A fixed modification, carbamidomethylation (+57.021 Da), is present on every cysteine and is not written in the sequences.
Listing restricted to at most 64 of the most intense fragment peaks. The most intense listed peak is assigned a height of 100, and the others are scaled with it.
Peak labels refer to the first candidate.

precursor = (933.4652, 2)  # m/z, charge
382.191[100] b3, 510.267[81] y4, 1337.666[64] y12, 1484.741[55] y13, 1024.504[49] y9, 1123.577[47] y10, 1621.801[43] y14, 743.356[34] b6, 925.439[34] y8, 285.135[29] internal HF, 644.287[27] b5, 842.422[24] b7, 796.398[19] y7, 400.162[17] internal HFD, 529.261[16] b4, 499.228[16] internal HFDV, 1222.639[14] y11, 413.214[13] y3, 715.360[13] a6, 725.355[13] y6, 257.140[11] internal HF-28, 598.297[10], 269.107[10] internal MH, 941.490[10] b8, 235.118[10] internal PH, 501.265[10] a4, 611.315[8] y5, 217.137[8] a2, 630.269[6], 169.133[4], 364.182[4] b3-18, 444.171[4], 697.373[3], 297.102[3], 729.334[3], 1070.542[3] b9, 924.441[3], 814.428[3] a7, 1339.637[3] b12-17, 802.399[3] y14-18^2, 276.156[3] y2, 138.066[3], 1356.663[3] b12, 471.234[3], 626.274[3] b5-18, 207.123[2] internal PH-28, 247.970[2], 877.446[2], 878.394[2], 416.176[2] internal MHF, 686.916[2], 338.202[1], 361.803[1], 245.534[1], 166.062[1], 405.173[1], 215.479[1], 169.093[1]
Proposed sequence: IMHFDVVVEANTPHEK
Conf.: high
Mods: none | Chemical formula: C83H128N22O25S | Calculated monoisotopic mass: 1864.9142 Da | Explained intensity: 93% | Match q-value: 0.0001 | From protein: DUF2024 domain-containing protein (NVIE_000080, A0A060HFN5) | Species: Nitrososphaera viennensis | Precursor neutral mass: 1864.916 Da | Residues whose order the peaks leave open: I1-M2, E15-K16

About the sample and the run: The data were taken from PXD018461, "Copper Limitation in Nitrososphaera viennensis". The sample comes from Nitrososphaera viennensis EN76. Recorded for this sample: strain: EN76; material: cells; treatment: copper limitation (TETA chelator); time: 13 days; extract: TRIzol protein extract. Proteolysis was carried out with trypsin. These spectra were measured on Q Exactive Plus. Peaks come from MaxQuant's processed lists, in which most multiply charged fragments are given as 1+.